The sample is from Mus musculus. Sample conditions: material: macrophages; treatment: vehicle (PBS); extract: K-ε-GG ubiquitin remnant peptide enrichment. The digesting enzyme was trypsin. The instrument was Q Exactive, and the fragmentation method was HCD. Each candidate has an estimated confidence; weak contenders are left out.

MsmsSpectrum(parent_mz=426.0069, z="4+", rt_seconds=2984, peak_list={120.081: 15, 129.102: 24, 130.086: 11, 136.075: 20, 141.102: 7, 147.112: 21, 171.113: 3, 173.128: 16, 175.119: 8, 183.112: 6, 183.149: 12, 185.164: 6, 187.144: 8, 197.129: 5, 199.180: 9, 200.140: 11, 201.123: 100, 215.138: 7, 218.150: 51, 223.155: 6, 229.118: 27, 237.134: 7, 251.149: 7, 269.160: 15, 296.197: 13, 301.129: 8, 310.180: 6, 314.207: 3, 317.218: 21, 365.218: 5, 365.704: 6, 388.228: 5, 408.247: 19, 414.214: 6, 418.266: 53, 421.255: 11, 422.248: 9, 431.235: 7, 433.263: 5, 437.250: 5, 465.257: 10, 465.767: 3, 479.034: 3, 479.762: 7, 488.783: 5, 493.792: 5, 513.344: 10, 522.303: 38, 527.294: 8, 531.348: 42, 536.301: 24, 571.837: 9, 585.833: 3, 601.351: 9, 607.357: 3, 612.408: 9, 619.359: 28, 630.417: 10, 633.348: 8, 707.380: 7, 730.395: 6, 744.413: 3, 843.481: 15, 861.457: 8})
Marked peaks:
y1-H2O 129.102
y1-NH3 130.086
y1 147.112
int VA 171.113
int LT-CO 187.144
int LT-H2O 197.129
y2-H2O 200.140
a2 201.123
int LT 215.138
y2 218.150
b2 229.118
int VH 237.134
int VLT-H2O 296.197
int VLT 314.207
y3 317.218
int PGPI 365.218
y4 418.266
b7 2+ 431.235
b8 2+ 479.762
y5-H2O 513.344
b9-H2O 2+ 527.294
y5 531.348
b9 2+ 536.301
b10 2+ 585.833
y6-H2O 612.408
y6 630.417
b5 707.380
b7 861.457
Peptide: DIVHK[GG]PGPIVLTVAK (99%)
Theoretical neutral mass: 1699.9985 Da; Mass error: +0.0 ppm; From protein: Segment polarity protein dishevelled homolog DVL-2 (Dvl2, Q60838)